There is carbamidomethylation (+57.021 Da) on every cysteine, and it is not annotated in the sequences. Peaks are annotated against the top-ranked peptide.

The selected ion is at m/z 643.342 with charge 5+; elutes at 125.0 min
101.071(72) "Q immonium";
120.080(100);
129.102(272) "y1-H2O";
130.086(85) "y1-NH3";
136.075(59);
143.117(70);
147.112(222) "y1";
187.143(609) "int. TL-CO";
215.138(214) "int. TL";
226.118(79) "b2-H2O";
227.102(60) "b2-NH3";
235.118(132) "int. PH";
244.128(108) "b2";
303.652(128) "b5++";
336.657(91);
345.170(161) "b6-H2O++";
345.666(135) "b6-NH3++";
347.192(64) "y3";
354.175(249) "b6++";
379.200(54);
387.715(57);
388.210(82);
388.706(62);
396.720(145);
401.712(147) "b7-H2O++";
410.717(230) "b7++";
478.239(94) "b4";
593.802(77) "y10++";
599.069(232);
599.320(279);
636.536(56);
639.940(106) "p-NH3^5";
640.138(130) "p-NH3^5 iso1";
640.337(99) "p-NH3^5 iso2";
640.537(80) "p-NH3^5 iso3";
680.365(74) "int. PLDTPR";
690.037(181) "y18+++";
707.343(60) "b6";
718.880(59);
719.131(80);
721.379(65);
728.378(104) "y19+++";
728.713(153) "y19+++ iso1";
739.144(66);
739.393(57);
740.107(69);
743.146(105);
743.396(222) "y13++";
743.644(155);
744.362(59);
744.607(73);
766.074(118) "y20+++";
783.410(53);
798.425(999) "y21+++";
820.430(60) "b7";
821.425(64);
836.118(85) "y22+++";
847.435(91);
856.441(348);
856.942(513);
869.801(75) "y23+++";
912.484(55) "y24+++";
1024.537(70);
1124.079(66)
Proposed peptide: KDPHQTLPLDTPRDISLVPTRQEVEAEK, probability 90%
Modified residues: none | Calculated monoisotopic mass: 3211.6837 Da | Matched intensity: 64% | Bond coverage: 12 of 27 | Protein's organism: Homo sapiens

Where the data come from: Species: Homo sapiens. The sample: material: colorectal tissue, microdissected cells (FFPE); clinical group: adenoma. Protease: trypsin. The spectra were recorded with HCD fragmentation.